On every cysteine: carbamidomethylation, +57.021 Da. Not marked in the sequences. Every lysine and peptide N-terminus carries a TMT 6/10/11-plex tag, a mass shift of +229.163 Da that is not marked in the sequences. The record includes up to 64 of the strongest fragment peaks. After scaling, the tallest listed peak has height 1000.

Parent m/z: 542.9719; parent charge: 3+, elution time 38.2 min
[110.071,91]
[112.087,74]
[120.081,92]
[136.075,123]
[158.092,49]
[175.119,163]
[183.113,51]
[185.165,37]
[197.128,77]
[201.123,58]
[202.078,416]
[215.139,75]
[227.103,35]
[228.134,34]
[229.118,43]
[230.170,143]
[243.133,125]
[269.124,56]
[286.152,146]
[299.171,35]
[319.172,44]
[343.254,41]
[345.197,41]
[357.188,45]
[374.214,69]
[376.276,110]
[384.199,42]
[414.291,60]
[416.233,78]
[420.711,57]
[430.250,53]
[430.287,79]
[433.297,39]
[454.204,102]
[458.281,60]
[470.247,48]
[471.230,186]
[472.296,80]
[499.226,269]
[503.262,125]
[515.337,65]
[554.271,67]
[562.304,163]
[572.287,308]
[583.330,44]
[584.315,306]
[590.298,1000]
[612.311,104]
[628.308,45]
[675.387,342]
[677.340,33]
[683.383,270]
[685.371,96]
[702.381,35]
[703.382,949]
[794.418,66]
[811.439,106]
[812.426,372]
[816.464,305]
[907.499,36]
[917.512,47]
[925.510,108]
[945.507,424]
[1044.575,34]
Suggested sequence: unidentified

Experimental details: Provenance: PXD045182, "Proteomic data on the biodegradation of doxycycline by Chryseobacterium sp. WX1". Sample organism: Chryseobacterium sp. P567. Sample conditions: strain: WX1; material: cells; time: 24 h; medium: doxycycline degradation medium. Proteins were cut into peptides with trypsin. The fragmentation method was HCD, and the measurements were made on Orbitrap Exploris 480.